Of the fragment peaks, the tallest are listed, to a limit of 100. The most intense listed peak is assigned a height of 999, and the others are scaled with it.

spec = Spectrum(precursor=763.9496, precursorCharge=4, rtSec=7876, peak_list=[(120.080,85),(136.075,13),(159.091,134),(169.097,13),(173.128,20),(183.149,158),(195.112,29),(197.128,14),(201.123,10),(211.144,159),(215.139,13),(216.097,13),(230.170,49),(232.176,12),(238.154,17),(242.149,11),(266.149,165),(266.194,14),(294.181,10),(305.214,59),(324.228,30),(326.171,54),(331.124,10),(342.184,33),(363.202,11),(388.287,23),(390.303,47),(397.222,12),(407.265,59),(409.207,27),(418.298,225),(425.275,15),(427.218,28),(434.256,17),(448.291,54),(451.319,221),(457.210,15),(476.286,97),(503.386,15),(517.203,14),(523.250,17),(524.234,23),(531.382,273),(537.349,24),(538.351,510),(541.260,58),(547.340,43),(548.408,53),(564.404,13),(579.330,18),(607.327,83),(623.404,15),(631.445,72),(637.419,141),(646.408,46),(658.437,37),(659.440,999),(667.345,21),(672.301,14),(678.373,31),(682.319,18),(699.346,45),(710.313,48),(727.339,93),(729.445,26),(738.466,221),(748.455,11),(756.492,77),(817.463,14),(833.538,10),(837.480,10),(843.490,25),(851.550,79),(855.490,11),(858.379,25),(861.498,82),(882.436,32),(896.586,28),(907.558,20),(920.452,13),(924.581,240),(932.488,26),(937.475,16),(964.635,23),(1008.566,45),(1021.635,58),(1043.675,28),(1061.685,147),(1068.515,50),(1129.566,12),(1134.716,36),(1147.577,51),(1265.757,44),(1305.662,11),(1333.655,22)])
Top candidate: [TMTpro]-LLQPPAPIMPLDTNWPLLTVSK[TMTpro]
Probability: 0.99
Elemental formula: C131[13C]14H236N28[15N]4O36S
Calculated mass: 3051.7692 Da
Error: +0.0 ppm
Share of listed intensity explained: 79%
Bonds covered: 15 of 21
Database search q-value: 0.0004
From protein: Coatomer subunit alpha (Copa, Q8CIE6)
Measured neutral mass: 3051.769 Da
Residues whose order the peaks leave open: P5-A6, P10-W15
Peak identities: 159.091 -> immonium W, 169.097 -> int. PA, 173.128 -> int. TV-CO, 183.149 -> int. PI-CO, 195.112 -> int. PP, 197.128 -> int. LT-H2O, 201.123 -> int. TV, 211.144 -> int. PI, 215.139 -> int. LT, 216.097 -> int. TN, 242.149 -> int. LQ, 266.149 -> int. PPA, 305.214 -> intact tag, 324.228 -> int. PLL, 326.171 -> int. PLD, 331.124 -> int. DTN, 342.184 -> int. PIM, 363.202 -> int. PPAP, 390.303 -> a1, 397.222 -> int. WPL, 418.298 -> b1, 425.275 -> int. PLLT, 427.218 -> int. PLDT, 451.319 -> y1, 457.210 -> int. MPLD, 476.286 -> int. PPAPI, 503.386 -> a2, 517.203 -> int. DTNW, 531.382 -> b2, 538.351 -> y2, 541.260 -> int. PLDTN, 607.327 -> int. PPAPIM, 631.445 -> a3, 637.419 -> y3, 659.440 -> b3, 667.345 -> int. PIMPLD, 727.339 -> int. PLDTNW, 738.466 -> y4, 756.492 -> b4, 833.538 -> y5-H2O, 837.480 -> y12-NH3 2+, 851.550 -> y5, 896.586 -> a6, 907.558 -> b6-NH3, 924.581 -> b6, 964.635 -> y6, 1021.635 -> b7, 1043.675 -> y7-H2O, 1061.685 -> y7, 1134.716 -> b8, 1265.757 -> b9

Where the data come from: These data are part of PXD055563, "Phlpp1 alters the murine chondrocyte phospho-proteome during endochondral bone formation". Sample organism: Mus musculus. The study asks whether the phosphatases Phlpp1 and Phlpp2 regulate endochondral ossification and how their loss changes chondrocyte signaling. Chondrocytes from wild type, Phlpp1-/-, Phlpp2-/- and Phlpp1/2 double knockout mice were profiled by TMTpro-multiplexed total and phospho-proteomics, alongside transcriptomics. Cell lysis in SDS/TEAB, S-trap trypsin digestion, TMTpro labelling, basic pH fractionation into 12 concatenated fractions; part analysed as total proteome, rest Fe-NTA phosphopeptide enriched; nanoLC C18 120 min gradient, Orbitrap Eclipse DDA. Sample details: material: chondrocytes; extract: total protein (unenriched); fraction: 01. The peptides come from proteins digested with trypsin.